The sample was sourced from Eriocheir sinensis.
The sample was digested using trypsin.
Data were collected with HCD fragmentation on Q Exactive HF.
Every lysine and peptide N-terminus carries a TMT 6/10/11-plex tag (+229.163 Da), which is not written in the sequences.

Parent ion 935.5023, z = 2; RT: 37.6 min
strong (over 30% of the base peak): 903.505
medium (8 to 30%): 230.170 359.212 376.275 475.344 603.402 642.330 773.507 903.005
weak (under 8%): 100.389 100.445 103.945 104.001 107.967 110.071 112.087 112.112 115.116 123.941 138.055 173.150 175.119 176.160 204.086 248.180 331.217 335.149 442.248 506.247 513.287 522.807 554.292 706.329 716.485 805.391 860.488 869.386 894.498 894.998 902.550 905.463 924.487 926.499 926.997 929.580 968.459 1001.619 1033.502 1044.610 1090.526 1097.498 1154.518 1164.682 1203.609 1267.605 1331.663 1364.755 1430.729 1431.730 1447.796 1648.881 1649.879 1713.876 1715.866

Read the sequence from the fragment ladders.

The uncharged mass of the precursor at m/z 935.5023 (2+) is 1868.990 Da.

We read the y series from the C-terminus, starting from water plus a proton (19.018):
y1 376.275: +357.257 = K(+229.16)
y2 475.344: +99.069 = V
y3 603.402: +128.058 = Q
y4 716.485: +113.083 = L/I
y5 773.507: +57.022 = G
y6 902.550: +129.043 = E
y7 1001.619: +99.069 = V
y8 1164.682: +163.063 = Y
y10 1364.755: +200.073 = a gap that fits A + E, or C + P (order open)
Taking the last y ion from MH+ leaves 505.24 = a gap that fits E + M(+15.99), after taking off the terminal +229.16 (order open)

Here is the b series, read from the N-terminus and starting from a proton (1.007):
b1 359.212: +358.205 = E with the terminal +229.16
b2 506.247: +147.035 = M(+15.99)
b4 706.329: +200.082 = a gap that fits A + E (order open)
b5 869.386: +163.057 = Y
b6 968.459: +99.073 = V
b7 1097.498: +129.039 = E
b8 1154.518: +57.020 = G
b9 1267.605: +113.087 = L/I
MH+ less water exceeds the last b ion by 584.38, corresponding to a stretch of undetermined residues

What the steps support is EM(ox)(200.082 Da)YVEGLQVK; they leave the rest open. Each L may be isoleucine.

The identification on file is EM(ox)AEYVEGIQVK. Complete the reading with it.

AE accounts for the 200.082 gap (calc. 200.080).
The whole peptide comes to 1868.996 Da, against 1868.990 measured.

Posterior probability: 99%
Matched peaks:
903.505: prec-CH4SO++
230.170: cleaved tag
376.275: y1+
773.507: y5+
359.212: b1+
475.344: y2+
603.402: y3+
642.330: b4-CH4SO+
902.550: y6+
331.217: a1+
805.391: b5-CH4SO+
1164.682: y8+
1001.619: y7+
869.386: b5+
1033.502: b7-CH4SO+
706.329: b4+
1090.526: b8-CH4SO+
926.997: prec-NH3++
1203.609: b9-CH4SO+
513.287: b3-CH4SO+
1331.663: b10-CH4SO+
442.248: b2-CH4SO+
1097.498: b7+
968.459: b6+
926.499: prec-H2O++
1431.730: b11-CH4SO+ isotope
1154.518: b8+
506.247: b2+
1267.605: b9+
716.485: y4+
1447.796: y11-CH4SO+
1364.755: y10+
1430.729: b11-CH4SO+